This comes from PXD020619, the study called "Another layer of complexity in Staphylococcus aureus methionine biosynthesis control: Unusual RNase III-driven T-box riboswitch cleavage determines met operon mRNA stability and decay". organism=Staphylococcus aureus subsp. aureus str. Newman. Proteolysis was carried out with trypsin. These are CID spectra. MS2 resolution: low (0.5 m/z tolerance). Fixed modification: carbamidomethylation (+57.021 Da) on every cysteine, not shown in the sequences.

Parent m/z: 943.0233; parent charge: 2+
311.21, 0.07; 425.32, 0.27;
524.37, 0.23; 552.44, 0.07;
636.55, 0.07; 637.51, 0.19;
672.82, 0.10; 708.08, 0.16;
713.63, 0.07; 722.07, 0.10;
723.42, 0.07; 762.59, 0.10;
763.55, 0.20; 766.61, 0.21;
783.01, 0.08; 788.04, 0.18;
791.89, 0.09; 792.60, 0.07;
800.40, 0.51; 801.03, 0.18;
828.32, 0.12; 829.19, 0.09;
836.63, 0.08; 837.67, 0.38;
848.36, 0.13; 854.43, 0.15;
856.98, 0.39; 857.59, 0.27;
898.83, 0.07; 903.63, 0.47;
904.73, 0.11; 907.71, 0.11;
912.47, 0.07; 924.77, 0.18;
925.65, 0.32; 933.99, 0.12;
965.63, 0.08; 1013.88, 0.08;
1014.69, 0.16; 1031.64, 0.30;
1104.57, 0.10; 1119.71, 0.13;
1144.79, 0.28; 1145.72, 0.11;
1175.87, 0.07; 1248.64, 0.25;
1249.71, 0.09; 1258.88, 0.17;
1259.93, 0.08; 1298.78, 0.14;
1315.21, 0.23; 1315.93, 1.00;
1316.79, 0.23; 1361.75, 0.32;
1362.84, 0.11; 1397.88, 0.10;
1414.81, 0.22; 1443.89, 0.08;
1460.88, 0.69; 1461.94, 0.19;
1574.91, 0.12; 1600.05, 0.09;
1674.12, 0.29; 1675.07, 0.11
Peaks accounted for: 311.21 [y3], 425.32 [y4], 524.37 [y5], 552.44 [b6-H2O], 637.51 [y6], 708.08 [y13++], 713.63 [a8], 723.42 [b8-H2O], 766.61 [y7], 788.04 [b15++], 800.40 [y15++], 836.63 [b9-H2O], 837.67 [b16++], 854.43 [b9], 856.98 [y16++], 898.83 [y17-H2O++], 903.63 [y8], 904.73 [y8 13C], 907.71 [y17++], 933.99 [prec-H2O++], 965.63 [b10-NH3], 1014.69 [y9-NH3], 1031.64 [y9], 1119.71 [b11], 1144.79 [y10], 1145.72 [y10 13C], 1248.64 [b12], 1249.71 [b12 13C], 1258.88 [y11], 1259.93 [y11 13C], 1298.78 [y12-NH3], 1315.93 [y12], 1316.79 [y12 13C], 1361.75 [b13], 1362.84 [b13 13C], 1397.88 [y13-NH3], 1414.81 [y13], 1443.89 [b14-NH3], 1460.88 [b14], 1461.94 [b14 13C], 1574.91 [b15], 1600.05 [y15], 1674.12 [b16], 1675.07 [b16 13C]
Interpretation: ATIGQVGNLQHELVNVGK[Label:13C(6)15N(2)] (0.99)
Modified residues: a heavy SILAC label on K18 | Elemental formula: C75[13C]6H137N23[15N]2O26 | Theoretical neutral mass: 1884.0309 Da | Precursor mass error: +0.6 ppm | Matched intensity: 78% | Precursor neutral mass: 1884.032 Da | Order not shown by the fragments: G4-Q5, G17-K18